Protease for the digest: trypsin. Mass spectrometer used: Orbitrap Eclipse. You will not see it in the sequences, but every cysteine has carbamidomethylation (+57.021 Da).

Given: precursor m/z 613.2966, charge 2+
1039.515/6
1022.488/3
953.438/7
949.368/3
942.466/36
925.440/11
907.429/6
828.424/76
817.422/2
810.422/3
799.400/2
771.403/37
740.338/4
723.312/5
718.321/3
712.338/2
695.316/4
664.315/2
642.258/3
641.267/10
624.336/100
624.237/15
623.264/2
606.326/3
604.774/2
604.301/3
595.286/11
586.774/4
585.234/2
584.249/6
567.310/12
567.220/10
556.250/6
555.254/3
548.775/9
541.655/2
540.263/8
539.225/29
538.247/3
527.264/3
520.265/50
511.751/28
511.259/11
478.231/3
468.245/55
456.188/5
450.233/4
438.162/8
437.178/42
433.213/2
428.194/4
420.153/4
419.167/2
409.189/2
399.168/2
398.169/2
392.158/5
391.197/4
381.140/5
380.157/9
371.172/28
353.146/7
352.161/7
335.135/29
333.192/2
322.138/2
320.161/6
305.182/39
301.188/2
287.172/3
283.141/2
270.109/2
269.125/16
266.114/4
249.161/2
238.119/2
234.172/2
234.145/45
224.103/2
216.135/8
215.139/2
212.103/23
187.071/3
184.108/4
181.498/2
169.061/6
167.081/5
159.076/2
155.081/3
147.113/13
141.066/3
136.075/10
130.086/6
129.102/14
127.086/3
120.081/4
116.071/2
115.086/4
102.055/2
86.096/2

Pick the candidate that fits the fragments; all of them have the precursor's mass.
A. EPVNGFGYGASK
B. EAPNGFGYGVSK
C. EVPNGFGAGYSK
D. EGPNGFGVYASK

D = EGPNGFGVYASK. b and y ions matched in the spectrum: 4 for A, 3 for B, 3 for C and 14 for D.

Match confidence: high, 99%
Ion assignments:
m/z 624.336: y6
m/z 828.424: y8
m/z 468.245: y4
m/z 520.265: y10^2
m/z 234.145: y2
m/z 437.178: b5-18
m/z 305.182: y3
m/z 771.403: y7
m/z 942.466: y9
m/z 511.751: y10-17^2
m/z 212.103: internal-PN
m/z 269.125: internal-GPN
m/z 129.102: y1-18
m/z 147.113: y1
m/z 567.310: y5
m/z 511.259: y10-18^2
m/z 925.440: y9-17
m/z 641.267: b7-18
m/z 136.075: immonium Y
m/z 380.157: b4-18
m/z 548.775: y11^2
m/z 540.263: y11-17^2
m/z 216.135: y2-18
m/z 438.162: b5-17
m/z 320.161: internal-GVY
m/z 130.086: y1-17
m/z 584.249: b6-18
m/z 1039.515: y10
m/z 169.061: b2-18
m/z 381.140: b4-17
m/z 266.114: b3-18
m/z 740.338: b8-18
m/z 450.233: y4-18
m/z 184.108: internal-PN-28
m/z 391.197: internal-GVYA
m/z 120.081: immonium F
m/z 606.326: y6-18
m/z 155.081: internal-GP
m/z 127.086: internal-GP-28
m/z 187.071: b2
m/z 642.258: b7-17
m/z 810.422: y8-18
m/z 1022.488: y10-17
m/z 287.172: y3-18
m/z 159.076: a2
m/z 585.234: b6-17
m/z 398.169: b4
m/z 102.055: a1
m/z 322.138: internal-YAS